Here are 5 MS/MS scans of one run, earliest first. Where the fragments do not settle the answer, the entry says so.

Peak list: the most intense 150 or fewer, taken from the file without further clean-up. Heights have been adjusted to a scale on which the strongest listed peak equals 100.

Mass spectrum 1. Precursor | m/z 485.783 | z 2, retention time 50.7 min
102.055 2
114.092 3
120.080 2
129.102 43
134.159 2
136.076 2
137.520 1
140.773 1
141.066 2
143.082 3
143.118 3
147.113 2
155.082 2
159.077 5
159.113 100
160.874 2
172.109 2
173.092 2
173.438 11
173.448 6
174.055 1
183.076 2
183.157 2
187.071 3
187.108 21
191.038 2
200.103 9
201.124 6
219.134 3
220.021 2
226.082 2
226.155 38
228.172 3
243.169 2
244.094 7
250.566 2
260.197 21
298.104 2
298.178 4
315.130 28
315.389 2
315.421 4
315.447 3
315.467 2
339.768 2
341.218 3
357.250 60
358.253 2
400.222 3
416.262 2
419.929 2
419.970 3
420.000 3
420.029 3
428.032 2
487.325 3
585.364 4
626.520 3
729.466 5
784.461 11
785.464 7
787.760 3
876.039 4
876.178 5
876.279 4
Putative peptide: no confident match
Neutral mass: 969.551 Da

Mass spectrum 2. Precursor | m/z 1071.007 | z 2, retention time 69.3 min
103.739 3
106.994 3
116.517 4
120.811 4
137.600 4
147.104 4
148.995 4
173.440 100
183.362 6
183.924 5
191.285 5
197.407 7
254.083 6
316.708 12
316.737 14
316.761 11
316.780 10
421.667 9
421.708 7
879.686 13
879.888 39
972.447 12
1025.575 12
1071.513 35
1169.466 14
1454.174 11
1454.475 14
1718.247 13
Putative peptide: unidentified
Neutral mass: 2139.999 Da

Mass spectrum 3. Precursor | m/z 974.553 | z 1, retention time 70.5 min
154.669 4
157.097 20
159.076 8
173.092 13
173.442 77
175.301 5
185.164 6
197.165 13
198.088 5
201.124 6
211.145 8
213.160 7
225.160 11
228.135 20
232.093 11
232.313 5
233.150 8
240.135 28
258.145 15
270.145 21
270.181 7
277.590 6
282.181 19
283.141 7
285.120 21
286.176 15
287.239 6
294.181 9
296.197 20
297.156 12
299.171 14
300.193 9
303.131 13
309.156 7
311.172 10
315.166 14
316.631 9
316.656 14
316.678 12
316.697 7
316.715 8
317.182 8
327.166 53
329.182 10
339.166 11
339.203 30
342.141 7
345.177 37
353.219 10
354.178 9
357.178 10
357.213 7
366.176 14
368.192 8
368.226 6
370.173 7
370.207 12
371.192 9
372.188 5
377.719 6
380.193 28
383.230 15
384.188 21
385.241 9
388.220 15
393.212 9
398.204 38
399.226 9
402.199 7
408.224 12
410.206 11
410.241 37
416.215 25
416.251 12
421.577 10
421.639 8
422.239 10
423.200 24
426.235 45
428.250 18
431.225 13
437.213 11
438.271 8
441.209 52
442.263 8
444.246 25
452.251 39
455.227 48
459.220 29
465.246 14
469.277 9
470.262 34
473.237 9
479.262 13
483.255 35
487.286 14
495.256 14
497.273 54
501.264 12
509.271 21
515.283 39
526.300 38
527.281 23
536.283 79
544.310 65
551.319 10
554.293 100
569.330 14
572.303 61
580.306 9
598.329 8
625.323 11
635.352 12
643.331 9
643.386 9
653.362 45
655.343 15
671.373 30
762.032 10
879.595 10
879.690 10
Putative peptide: GVASGSLVATL
ID confidence: highly likely, 95%
Other candidates: none in contention
Explained intensity: 22% | Neutral mass: 973.546 Da
Peak assignments: 157.097 [b2]; 228.135 [b3]; 233.150 [y2]; 286.176 [y3-H2O]; 315.166 [b4]; 354.178 [b5-H2O]; 372.188 [b5]; 431.225 [a6]; 441.209 [b6-H2O]; 459.220 [b6]; 544.310 [a7]; 554.293 [b7-H2O]; 572.303 [b7]; 653.362 [b8-H2O]; 671.373 [b8]

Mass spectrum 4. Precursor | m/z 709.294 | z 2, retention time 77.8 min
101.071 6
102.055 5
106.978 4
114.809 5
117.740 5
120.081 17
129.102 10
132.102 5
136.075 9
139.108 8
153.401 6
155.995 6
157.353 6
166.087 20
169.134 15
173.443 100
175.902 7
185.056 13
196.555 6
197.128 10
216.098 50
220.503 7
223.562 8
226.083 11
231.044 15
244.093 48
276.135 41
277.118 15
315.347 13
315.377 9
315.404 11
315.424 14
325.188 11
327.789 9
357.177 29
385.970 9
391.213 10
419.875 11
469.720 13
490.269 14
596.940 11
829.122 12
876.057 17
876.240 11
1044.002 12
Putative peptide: unassigned
Neutral mass: 1416.573 Da

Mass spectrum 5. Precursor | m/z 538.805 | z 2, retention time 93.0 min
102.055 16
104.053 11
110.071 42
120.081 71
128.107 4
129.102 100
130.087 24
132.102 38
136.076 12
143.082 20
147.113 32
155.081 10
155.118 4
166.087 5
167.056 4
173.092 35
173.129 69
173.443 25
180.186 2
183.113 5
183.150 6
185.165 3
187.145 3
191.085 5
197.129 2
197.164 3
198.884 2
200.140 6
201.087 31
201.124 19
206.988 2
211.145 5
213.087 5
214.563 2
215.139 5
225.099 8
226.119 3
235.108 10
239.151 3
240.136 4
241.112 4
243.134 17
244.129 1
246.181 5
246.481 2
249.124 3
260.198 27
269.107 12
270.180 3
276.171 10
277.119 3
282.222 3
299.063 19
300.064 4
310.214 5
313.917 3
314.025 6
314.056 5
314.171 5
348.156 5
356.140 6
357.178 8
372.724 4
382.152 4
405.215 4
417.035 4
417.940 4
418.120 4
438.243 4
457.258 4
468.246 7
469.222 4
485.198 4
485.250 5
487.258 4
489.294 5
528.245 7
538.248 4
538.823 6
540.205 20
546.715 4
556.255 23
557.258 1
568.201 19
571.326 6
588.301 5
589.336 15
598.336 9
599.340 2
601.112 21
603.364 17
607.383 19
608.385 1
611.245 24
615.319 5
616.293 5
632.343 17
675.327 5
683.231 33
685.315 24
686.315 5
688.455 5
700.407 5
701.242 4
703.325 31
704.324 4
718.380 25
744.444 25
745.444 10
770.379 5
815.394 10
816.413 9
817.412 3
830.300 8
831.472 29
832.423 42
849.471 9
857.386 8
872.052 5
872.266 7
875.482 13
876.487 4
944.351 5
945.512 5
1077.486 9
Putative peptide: AEFKLENII
ID confidence: highly likely, 90%
Other candidates: none in contention
Explained intensity: 21% | Neutral mass: 1075.595 Da
Peak assignments: 102.055 [imm. E]; 120.081 [imm. F]; 132.102 [y1]; 173.092 [a2]; 201.087 [b2]; 348.156 [b3]; 357.178 [internal-LEN]; 405.215 [internal-EFK]; 571.326 [b5-H2O]; 589.336 [b5]; 718.380 [b6]; 815.394 [b7-NH3]; 832.423 [b7]; 945.512 [b8]

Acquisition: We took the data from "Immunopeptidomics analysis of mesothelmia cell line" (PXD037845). Species of origin: Homo sapiens. Enzyme field: none; sample not digested. Instrument = Orbitrap Fusion.